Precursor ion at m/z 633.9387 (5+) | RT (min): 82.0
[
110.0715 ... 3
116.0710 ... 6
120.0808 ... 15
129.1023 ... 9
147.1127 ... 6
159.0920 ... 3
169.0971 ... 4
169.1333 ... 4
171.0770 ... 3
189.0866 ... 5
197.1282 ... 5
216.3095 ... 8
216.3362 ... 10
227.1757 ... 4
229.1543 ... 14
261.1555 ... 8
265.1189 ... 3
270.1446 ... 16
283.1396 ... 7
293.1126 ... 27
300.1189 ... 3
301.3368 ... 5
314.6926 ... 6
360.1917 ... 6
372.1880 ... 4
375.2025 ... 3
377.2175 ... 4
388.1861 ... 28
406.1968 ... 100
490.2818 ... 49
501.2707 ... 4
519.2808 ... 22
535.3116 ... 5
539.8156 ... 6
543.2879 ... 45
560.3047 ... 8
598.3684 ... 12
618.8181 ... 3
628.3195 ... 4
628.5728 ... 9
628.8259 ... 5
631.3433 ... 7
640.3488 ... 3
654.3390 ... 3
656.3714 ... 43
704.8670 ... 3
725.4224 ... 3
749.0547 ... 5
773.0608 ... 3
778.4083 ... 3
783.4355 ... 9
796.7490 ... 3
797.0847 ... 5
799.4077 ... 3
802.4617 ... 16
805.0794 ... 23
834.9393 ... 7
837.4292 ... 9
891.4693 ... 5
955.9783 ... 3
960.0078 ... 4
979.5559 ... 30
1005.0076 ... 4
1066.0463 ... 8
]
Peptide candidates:
1. SRIADLPPANPDHIGGYRLATATFAGIENK (90%)
Mods: none | Cleavages seen: 13 of 29 | Source protein: Electrogenic aspartate/glutamate antiporter SLC25A12, mitochondrial (Slc25a12, Q8BH59) | Observed mass: 3164.657 Da
Assigned peaks: 110.0715 (immonium H), 120.0808 (immonium F), 129.1023 (y1-H2O), 147.1127 (y1), 261.1555 (y2), 283.1396 (internal-PAN), 372.1880 (y3-H2O), 377.2175 (b7(2+)), 543.2879 (b5), 560.3047 (y5), 631.3433 (y6), 640.3488 (y18(3+)), 656.3714 (b6), 749.0547 (y21(3+)), 778.4083 (y7), 796.7490 (b23(3+)), 797.0847 (b23(3+) isotope), 805.0794 (y23(3+)), 834.9393 (y16(2+)), 837.4292 (y24(3+)), 891.4693 (y17(2+)), 960.0078 (y18(2+)), 1066.0463 (y20(2+))

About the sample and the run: The biological material was derived from Mus musculus. Conditions of this sample: strain: C57BL/10J; extract: SDS lysate, MED FASP LysC and trypsin digest. Digested with trypsin. The mass spectrometer used was Q Exactive HF, with HCD as the fragmentation method.